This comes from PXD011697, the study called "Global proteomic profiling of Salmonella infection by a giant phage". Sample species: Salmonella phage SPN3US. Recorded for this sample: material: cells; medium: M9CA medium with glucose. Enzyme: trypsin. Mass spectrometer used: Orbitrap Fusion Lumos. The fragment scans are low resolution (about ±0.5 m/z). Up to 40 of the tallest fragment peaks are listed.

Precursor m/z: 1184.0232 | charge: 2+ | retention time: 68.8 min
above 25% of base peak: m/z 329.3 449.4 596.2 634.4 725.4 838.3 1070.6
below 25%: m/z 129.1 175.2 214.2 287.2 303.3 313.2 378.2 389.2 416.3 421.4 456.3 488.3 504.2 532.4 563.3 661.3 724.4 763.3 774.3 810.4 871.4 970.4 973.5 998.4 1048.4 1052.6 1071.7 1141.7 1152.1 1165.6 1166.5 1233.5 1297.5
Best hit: C[Pyro-carbamidomethyl]PHAM[Oxidation]EIC[Carbamidomethyl]NNAPPLEAFSPGR (0.70); else another sequence or form (0.30)
Assignments: 175.2 [y1]; 329.3 [y3]; 416.3 [y4]; 563.3 [y5]; 634.4 [y6]; 763.3 [y7]; 973.5 [y9]; 1070.6 [y10]; 1141.7 [y11]; 378.2 [b3]; 449.4 [b4]; 596.2 [b5]; 725.4 [b6]; 838.3 [b7]; 998.4 [b8]; 1297.5 [b11]; 214.2 [y2-H2O]; 1052.6 [y10-H2O]; 421.4 [a4]; 810.4 [a7]; 970.4 [a8]; 1071.7 [y10 isotope]